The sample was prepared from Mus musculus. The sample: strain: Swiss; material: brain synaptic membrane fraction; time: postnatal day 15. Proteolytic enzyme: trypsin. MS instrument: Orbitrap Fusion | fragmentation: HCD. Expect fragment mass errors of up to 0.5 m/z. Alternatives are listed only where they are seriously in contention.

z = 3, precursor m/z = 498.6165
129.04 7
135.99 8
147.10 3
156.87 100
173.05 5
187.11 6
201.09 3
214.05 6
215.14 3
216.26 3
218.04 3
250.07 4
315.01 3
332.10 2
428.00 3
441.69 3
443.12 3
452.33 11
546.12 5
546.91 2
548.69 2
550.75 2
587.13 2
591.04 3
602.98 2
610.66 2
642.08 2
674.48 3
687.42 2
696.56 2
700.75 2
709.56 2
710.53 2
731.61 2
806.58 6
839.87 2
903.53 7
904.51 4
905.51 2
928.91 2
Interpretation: ITVNYPPYISKAK 0.99
Formula: C71H112N16O19
Matched intensity: 27%
Protein match: Opioid binding protein/cell adhesion molecule-like (Opcml, G5E8G3)
Taxon: Mus musculus
Measured neutral mass: 1492.828 Da
Assignments:
147.10  y1
218.04  y2
709.56  y6
806.58  y7
903.53  y8
452.33  y8^2+
674.48  b12^2+
129.04  y1-H2O
201.09  y2-NH3
187.11  a2
135.99  Y immonium
904.51  y8 iso1